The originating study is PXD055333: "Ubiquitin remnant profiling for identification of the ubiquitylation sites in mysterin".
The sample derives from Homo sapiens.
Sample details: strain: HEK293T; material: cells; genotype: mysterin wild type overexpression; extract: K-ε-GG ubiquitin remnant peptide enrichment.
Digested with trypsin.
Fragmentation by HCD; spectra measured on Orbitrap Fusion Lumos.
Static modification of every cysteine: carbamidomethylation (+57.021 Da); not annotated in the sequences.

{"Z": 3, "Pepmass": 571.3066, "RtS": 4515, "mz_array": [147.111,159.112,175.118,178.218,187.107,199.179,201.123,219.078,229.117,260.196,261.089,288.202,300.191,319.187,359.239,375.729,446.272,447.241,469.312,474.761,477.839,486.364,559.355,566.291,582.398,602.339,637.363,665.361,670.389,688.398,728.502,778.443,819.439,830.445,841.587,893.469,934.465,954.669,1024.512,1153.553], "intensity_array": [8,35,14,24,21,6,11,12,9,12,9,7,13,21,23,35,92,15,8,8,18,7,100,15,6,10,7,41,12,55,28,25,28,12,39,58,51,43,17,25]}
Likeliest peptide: PPK(gg)EVIDMELSALR
Certainty: 0.99
Elemental formula: C74H126N20O24S | Mass error: +0.3 ppm | Explained intensity: 63% | Bond coverage: 10 of 13 | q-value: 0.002 | Source protein: E3 ubiquitin-protein ligase RNF213 (RNF213, Q63HN8) | Location: 2134-2147 | Taxon: Homo sapiens | Precursor neutral mass: 1710.898 Da
Fragment ions: 175.118 is y1, 288.202 is y2, 359.239 is y3, 446.272 is y4, 559.355 is y5, 688.398 is y6, 819.439 is y7, 934.465 is y8, 566.291 is b4, 665.361 is b5, 778.443 is b6, 893.469 is b7, 447.241 is b7^2, 1024.512 is b8, 1153.553 is b9, 670.389 is y6-H2O, 637.363 is a5, 201.123 is internal LS, 229.117 is internal EV, 261.089 is internal ME